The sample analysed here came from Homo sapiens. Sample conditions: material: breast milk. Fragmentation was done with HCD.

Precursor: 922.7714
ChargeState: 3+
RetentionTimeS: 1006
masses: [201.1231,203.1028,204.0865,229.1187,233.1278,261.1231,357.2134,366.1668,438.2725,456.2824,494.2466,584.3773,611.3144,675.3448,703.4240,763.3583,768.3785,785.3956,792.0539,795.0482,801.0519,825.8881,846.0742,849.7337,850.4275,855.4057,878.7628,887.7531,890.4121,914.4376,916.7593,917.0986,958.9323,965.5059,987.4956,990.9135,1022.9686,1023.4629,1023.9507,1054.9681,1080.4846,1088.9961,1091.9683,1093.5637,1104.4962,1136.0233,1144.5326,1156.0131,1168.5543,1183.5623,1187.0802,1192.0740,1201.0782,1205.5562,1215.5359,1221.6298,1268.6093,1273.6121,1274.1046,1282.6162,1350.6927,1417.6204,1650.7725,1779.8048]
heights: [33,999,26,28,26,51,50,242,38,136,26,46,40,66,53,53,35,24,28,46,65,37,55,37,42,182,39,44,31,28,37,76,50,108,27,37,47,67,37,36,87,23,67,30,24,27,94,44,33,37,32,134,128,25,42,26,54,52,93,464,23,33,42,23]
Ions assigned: 203.1028 = y2, 1282.6162 = b21++, 366.1668 = y3, 456.2824 = b4, 1192.0740 = b20-H2O++, 1201.0782 = b20++, 965.5059 = b8, 1144.5326 = b19++, 1274.1046 = b21-NH3++, 1080.4846 = b18++, 917.0986 = precursor-NH3+++, 1091.9683 = y18++, 1023.4629 = b17++ isotope, 675.3448 = b11++, 703.4240 = b6-H2O, 1273.6121 = b21-H2O++, 261.1231 = internal YP, 958.9323 = b16++, 357.2134 = b3, 1022.9686 = b17++, 584.3773 = b5, 1156.0131 = y19++, 850.4275 = y7, 1650.7725 = b14, 611.3144 = b10++, 438.2725 = b4-H2O, 825.8881 = b14++, 916.7593 = precursor-H2O+++, 768.3785 = b13++, 201.1231 = a2, 1417.6204 = y12, 890.4121 = b15++, 1093.5637 = b9, 229.1187 = b2, 987.4956 = y8, 1136.0233 = b19-NH3++, 233.1278 = internal YP-CO, 1221.6298 = b10, 494.2466 = y8++, 1205.5562 = y20++, 1779.8048 = b15
Shortlist: {"VEKVKHEDQQQGEDEHQDKIYPS": 0.99}
Modifications: none
Mass error: +1.1 ppm
Share of listed intensity explained: 79%
Observed mass: 2765.292 Da